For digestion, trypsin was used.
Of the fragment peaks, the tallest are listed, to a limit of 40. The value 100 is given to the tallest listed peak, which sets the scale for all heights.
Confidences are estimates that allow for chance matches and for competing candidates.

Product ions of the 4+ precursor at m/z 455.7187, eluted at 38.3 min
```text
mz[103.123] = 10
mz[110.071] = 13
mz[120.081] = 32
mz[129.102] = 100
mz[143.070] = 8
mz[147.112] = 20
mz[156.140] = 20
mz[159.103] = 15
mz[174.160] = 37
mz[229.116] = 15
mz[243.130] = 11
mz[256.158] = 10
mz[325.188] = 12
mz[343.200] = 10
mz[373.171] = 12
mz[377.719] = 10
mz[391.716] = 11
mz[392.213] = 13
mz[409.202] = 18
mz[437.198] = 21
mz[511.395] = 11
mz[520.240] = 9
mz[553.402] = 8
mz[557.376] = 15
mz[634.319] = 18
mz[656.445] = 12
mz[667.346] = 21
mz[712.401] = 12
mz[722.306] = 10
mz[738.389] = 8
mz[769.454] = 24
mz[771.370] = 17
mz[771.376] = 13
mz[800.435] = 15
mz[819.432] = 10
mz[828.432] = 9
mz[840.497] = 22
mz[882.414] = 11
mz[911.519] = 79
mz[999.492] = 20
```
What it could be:
#1 KEDFDSVVEHWDSVK | 0.99
Mods: none
Chemical formula: C81H118N20O28
Precursor mass error: +1.8 ppm
Intensity explained: 35%
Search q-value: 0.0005
Residues whose order the peaks leave open: K1-D3, D5-S6, V8-E9, W11-V14
Assignments:
- 129.102: y1-18
- 120.081: Imm-F
- 999.492: y8
- 147.112: y1
- 634.319: y5
- 110.071: Imm-H
- 771.376: y6
- 373.171: b3
- 882.414: y7-18
- 722.306: b6
- 520.240: b4